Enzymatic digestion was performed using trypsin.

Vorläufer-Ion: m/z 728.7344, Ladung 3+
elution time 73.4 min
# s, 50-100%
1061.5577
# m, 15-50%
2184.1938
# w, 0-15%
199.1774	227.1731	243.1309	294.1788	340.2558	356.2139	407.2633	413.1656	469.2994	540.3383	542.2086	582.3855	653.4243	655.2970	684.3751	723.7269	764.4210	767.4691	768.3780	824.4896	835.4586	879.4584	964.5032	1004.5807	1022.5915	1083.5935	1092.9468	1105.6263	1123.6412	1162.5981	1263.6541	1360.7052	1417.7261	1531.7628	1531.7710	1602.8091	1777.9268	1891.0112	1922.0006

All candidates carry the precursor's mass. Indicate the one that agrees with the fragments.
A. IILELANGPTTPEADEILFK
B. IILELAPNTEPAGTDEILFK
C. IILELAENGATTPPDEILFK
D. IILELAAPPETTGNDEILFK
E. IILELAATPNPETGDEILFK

Answer: A
The counts of b and y ions that match are 23 for A, 12 for B, 12 for C, 12 for D and 12 for E.

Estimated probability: 99%
Fragment annotation:
a2: 199.1774
b2: 227.1731
y2: 294.1788
b3: 340.2558
y3: 407.2633
internal PEAD: 413.1656
b4: 469.2994
internal PEADE: 542.2086
b5: 582.3855
b6: 653.4243
internal PEADEI: 655.2970
y6: 764.4210
b7: 767.4691
b8: 824.4896
y7: 835.4586
y8: 964.5032
b10-H2O: 1004.5807
b10: 1022.5915
y9: 1061.5577
b11-H2O: 1105.6263
b11: 1123.6412
y10: 1162.5981
y11: 1263.6541
y12: 1360.7052
y13: 1417.7261
y14: 1531.7628
y15: 1602.8091
b17: 1777.9268
b18: 1891.0112
p: 2184.1938